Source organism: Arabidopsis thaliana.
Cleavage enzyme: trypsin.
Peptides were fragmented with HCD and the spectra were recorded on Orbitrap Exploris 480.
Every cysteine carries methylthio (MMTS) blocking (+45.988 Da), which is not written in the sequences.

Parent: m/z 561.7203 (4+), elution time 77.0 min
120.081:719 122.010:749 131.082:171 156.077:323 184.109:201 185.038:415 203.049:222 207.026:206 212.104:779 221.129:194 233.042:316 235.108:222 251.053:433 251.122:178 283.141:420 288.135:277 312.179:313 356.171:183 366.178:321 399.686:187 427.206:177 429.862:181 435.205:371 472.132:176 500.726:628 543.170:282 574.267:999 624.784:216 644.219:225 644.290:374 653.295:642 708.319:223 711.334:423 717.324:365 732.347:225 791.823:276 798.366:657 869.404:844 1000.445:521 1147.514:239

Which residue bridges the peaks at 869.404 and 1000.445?
Observed 131.041, residue mass 131.040, matched to methionine (M).

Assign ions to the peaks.
156.077 (y1 +H); 312.179 (y2 +R); 427.206 (y3 +D); 711.334 (y5 +HF); 356.171 (y5²⁺); 798.366 (y6 +S); 399.686 (y6²⁺); 869.404 (y7 +A); 435.205 (y7²⁺); 1000.445 (y8 +M); 500.726 (y8²⁺); 1147.514 (y9 +F); 624.784 (y10²⁺ +T); 653.295 (y11²⁺ +G); 717.324 (y13²⁺ +GA); 791.823 (y14²⁺ +C); 644.290 (y11-H2O²⁺); 708.319 (y13-H2O²⁺); 472.132 (b4-H2O); 543.170 (b5-H2O); 644.219 (b6-H2O); 251.053 (a2); 184.109 (PN-CO internal); 207.026 (CG internal); 212.104 (PN internal); 283.141 (PNA internal); 120.081 (imm(F))

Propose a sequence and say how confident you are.
1. ECPNATCGAGTFMASHFDRH (prob. 99%)

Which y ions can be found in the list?
y1, y2, y3, y5, y6, y7, y8, y9, y10, y11, y13 and y14.

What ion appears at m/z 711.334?
m/z 711.334 represents y5, namely the last 5 residues (HFDRH), charge 1+.